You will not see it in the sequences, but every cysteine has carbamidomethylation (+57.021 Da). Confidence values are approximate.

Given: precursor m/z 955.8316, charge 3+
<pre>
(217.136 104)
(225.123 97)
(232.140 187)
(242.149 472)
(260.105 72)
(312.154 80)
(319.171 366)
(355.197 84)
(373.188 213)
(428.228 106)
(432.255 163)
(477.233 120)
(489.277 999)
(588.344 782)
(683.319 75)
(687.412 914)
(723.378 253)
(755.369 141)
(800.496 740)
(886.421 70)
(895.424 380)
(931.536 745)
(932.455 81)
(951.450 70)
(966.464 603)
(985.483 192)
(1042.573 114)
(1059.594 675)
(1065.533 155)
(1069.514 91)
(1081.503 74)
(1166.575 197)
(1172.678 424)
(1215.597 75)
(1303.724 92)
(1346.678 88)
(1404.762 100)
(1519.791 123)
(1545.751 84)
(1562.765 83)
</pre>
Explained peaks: 232.140 (y2+ +GR); 319.171 (y3+ +S); 432.255 (y4+ +L); 489.277 (y5+ +G); 588.344 (y6+ +V); 687.412 (y7+ +V); 800.496 (y8+ +I); 931.536 (y9+ +M); 1059.594 (y10+ +Q); 1172.678 (y11+ +L); 1303.724 (y12+ +M); 1404.762 (y13+ +T); 1519.791 (y14+ +D); 242.149 (b2+ +LQ); 428.228 (b3+ +W); 886.421 (b7+); 985.483 (b8+ +V); 1346.678 (b11+ +TFL); 1562.765 (b13+ +DT); 1042.573 (y10-NH3+); 225.123 (b2-NH3+); 683.319 (b6-NH3+); 1069.514 (b9-NH3+); 1215.597 (b10-H2O+); 260.105 (internal QM); 373.188 (internal MLQ); 477.233 (internal TFLD)
Rank 1: LQWTGNWVTFLDTMLQMIVVGLSGR
Assignment confidence: 0.99
Competing matches: n/a
Mods: none
Chemical formula: C131H205N33O35S2
Backbone bonds with an ion: 17 of 24
Measured neutral mass: 2864.473 Da
Residues whose order the peaks leave open: L1-Q2, T4-W7, T9-L11, G24-R25

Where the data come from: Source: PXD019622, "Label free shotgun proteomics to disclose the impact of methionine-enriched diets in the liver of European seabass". The material is from Dicentrarchus labrax. Liver protein extracted in urea/thiourea/CHAPS, 2-D cleanup, SP3 preparation, Trypsin/LysC digestion; nanoLC on 50 cm C18 EASY-Spray column coupled to Q Exactive, positive DDA top-10 HCD; TOP3 precursor-intensity label-free quantification. Sample conditions: material: liver; time: 85 days of feeding. Digestion enzyme: trypsin. The instrument was Q Exactive.